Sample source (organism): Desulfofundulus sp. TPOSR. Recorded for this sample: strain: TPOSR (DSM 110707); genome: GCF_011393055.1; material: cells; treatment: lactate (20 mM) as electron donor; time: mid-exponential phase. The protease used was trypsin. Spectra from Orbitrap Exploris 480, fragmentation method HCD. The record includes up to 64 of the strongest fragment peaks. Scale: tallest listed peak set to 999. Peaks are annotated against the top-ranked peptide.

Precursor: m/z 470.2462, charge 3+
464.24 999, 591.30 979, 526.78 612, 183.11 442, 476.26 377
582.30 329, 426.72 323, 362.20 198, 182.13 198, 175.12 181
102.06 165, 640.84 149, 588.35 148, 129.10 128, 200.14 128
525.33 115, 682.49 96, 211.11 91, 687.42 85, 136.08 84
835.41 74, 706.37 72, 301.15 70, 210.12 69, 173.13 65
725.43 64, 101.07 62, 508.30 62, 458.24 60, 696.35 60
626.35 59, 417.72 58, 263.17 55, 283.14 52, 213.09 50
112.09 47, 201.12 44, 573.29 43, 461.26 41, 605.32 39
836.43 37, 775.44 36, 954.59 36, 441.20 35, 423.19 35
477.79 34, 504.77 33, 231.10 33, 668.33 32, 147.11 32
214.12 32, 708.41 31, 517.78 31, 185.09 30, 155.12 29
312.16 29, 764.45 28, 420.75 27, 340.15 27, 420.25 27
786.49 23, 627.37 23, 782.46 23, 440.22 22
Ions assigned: 175.12 = y(1); 362.20 = y(5)^2+; 426.72 = y(6)^2+; 476.26 = y(7)^2+; 526.78 = y(8)^2+; 591.30 = y(9)^2+; 640.84 = y(10)^2+; 605.32 = y(4)-NH3; 706.37 = y(5)-NH3; 835.41 = y(6)-NH3; 417.72 = y(6)-H2O^2+; 517.78 = y(8)-H2O^2+; 582.30 = y(9)-H2O^2+; 210.12 = b(2)-H2O; 211.11 = b(2)-NH3; 340.15 = b(3)-NH3; 440.22 = b(4)-H2O; 441.20 = b(4)-NH3; 668.33 = b(6)-H2O; 101.07 = a(1); 200.14 = a(2); 464.24 = p-H2O^3+; 173.13 = TV-CO internal; 183.11 = TV-H2O internal; 201.12 = TV internal; 213.09 = ET-H2O internal; 231.10 = ET internal; 102.06 = E immonium; 112.09 = R-NH3 immonium; 136.08 = Y immonium
ID: QVETVETQYRR
Confidence: near certain, 99%
Molecular formula: C59H97N19O21
Calculated monoisotopic mass: 1407.7106 Da
Precursor mass error: +4.3 ppm
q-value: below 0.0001
From protein: DNA-directed RNA polymerase subunit beta' (rpoC, A0A1M6LZ86)
Protein positions: 635-645
Observed mass: 1407.717 Da
Stretches of unproven order: T7-R10